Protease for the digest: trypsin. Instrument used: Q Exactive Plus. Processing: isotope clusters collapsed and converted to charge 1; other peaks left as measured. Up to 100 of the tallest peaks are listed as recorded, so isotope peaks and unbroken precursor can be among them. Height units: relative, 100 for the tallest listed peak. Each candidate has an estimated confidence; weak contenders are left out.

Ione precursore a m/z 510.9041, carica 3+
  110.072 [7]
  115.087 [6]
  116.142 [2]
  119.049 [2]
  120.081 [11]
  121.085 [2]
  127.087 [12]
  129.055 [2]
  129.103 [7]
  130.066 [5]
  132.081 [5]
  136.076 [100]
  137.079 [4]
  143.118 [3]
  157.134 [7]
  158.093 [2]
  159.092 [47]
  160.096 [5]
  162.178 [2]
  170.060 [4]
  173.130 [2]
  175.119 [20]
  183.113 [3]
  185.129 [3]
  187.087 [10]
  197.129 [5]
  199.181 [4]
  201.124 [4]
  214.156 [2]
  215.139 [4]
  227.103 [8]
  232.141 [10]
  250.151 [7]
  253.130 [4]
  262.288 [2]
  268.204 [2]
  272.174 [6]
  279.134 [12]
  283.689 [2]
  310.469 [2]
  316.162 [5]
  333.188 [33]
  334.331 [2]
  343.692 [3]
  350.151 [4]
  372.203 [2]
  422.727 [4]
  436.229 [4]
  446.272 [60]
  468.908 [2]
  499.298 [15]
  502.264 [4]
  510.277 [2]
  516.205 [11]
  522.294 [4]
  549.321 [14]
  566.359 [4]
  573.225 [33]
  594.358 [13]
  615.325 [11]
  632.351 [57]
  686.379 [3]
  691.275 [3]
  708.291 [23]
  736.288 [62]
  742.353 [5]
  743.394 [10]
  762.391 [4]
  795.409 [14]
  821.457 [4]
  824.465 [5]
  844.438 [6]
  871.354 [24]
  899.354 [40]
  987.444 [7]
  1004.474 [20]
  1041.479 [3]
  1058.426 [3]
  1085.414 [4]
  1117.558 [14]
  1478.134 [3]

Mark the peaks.
136.076 is Y immonium | 137.079 is Y immonium iso1 | 158.093 is y_1-NH3 | 159.092 is W immonium | 160.096 is W immonium iso1 | 175.119 is y_1 | 197.129 is int(IT-H2O) | 215.139 is int(IT) | 232.141 is y_2 | 316.162 is y_3-NH3 | 333.188 is y_3 | 350.151 is int(YW) | 446.272 is y_4 | 516.205 is b_4 | 573.225 is b_5 | 615.325 is y_5-NH3 | 632.351 is y_5 | 708.291 is a_6 | 736.288 is b_6 | 795.409 is y_6 | 871.354 is a_7 | 899.354 is b_7

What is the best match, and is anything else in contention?
RDEDGYYWITGR
Estimated confidence: 0.99

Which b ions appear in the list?
b4, b5, b6 and b7.

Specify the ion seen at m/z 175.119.
m/z 175.119 is assigned as y_1, that is, the last residue (R), charge 1+.

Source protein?
Acetyl-coenzyme A synthetase 1 (acsA1, Q9I558), residues 504 to 515; number of other genes with the same peptide: 1.